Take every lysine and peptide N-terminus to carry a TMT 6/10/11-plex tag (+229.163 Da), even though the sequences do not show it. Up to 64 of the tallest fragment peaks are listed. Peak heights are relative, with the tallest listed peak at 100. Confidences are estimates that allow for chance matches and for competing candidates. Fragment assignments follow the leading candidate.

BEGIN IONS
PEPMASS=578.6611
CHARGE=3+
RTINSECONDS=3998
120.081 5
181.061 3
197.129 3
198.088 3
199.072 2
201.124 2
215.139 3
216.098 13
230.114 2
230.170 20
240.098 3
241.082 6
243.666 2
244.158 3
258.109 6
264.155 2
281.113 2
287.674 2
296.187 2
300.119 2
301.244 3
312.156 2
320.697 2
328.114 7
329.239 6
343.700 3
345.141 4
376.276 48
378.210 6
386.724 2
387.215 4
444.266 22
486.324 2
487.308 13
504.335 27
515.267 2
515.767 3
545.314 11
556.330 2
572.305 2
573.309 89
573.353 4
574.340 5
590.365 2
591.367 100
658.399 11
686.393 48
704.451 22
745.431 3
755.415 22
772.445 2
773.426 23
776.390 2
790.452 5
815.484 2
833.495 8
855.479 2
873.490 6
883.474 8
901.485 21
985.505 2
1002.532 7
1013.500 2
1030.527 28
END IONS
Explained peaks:
ion	m/z
y3	591.367
b3	573.309
b4	686.393
y1	376.276
b7	1030.527
y2	504.335
b5	773.426
b2	444.266
b5-H2O	755.415
y4	704.451
b6	901.485
intact tag	230.170
y2-NH3	487.308
internal-SQ	216.098
a3	545.314
a4	658.399
b6-H2O	883.474
y5	833.495
a7	1002.532
b1	329.239
internal-QE	258.109
a6	873.490
y3-NH3	574.340
internal-SQE	345.141
y3-H2O	573.353
a5	745.431
y2-NH3++	244.158
a1	301.244
internal-SQ-H2O	198.088
internal-QE-H2O	240.098
y5-H2O	815.484
y2-H2O	486.324
y3-NH3++	287.674
b7-NH3	1013.500
internal-IS	201.124
y3++	296.187
internal-QE-CO	230.114
Proposed peptide: VDEISQEISQK (confidence 99%)
Chemical formula: C69[13C]8H130N16[15N]2O26 | Monoisotopic mass: 1732.9613 Da | Cleavages seen: 10 of 10 | Protein match: Titin (sls, Q9I7U4) | Order taken from the database: none

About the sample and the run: The sample originates from Drosophila melanogaster. Sample conditions: run type: fraction series; strain: w1118; material: thorax (skeletal muscle), male; mixed conditions: age 1 week and 8 weeks; fraction: 9. Peptides were produced with trypsin as the protease. Precursors were fragmented using HCD; instrument: Orbitrap Fusion.